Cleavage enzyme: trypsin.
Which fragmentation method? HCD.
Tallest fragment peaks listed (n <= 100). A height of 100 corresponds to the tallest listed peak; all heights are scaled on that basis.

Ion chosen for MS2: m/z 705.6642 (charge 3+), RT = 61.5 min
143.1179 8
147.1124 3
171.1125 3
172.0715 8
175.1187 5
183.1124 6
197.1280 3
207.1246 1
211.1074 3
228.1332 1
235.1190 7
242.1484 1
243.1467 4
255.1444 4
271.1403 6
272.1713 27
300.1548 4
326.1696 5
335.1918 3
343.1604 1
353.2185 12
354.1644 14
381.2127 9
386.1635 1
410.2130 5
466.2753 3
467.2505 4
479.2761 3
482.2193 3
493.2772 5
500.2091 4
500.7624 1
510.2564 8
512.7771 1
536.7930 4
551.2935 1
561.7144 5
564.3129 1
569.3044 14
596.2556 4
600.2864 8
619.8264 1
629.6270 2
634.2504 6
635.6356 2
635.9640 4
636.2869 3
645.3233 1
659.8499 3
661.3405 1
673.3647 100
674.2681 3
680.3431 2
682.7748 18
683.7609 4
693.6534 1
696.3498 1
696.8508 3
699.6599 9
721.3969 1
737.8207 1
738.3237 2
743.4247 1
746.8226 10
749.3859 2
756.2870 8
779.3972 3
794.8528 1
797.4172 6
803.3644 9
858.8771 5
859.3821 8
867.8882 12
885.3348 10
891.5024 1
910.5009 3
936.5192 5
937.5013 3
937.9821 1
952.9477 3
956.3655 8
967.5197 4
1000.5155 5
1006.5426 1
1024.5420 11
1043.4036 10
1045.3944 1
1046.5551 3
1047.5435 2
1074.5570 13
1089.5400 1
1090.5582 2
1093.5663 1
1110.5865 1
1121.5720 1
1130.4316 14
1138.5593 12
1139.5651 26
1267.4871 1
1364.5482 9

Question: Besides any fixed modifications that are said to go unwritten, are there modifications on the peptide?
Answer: Modified: yes (cyclisation to pyroglutamate on the N-terminus, carbamidomethylation on C14 and carbamidomethylation on C17).

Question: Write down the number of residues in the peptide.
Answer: The peptide is 18 residues long.

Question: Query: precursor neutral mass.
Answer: 2113.971 Da, obtained as 3 × (m/z − 1.00728).

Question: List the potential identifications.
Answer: {"[-17.0265]-QVGLELKPHSSAEC[+57.0215]NFC[+57.0215]R": 0.99}

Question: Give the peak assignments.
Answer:
175.12 y(1)
482.22 y(3)
596.26 y(4)
756.29 y(5)
885.33 y(6)
956.37 y(7)
1043.40 y(8)
1130.43 y(9)
1267.49 y(10)
634.25 y(10)^2+
1364.55 y(11)
682.77 y(11)^2+
746.82 y(12)^2+
803.36 y(13)^2+
867.89 y(14)^2+
952.95 y(16)^2+
211.11 b(2)
381.21 b(4)
510.26 b(5)
493.28 b(9)^2+
536.79 b(10)^2+
680.34 b(13)^2+
674.27 y(11)-NH3^2+
737.82 y(12)-H2O^2+
794.85 y(13)-NH3^2+
858.88 y(14)-H2O^2+
859.38 y(14)-NH3^2+
183.11 a(2)
353.22 a(4)
699.66 precursor-H2O^3+
300.15 GLE internal

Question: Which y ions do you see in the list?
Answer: y1, y3, y4, y5, y6, y7, y8, y9, y10, y11, y12, y13, y14 and y16.

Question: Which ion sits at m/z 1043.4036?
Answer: m/z 1043.4036 represents y(8), namely the last 8 residues (SAECNFCR), charge 1+.

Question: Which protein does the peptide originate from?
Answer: 5-aminolevulinate synthase, non-specific, mitochondrial (ALAS1, P13196), residues 596 to 613.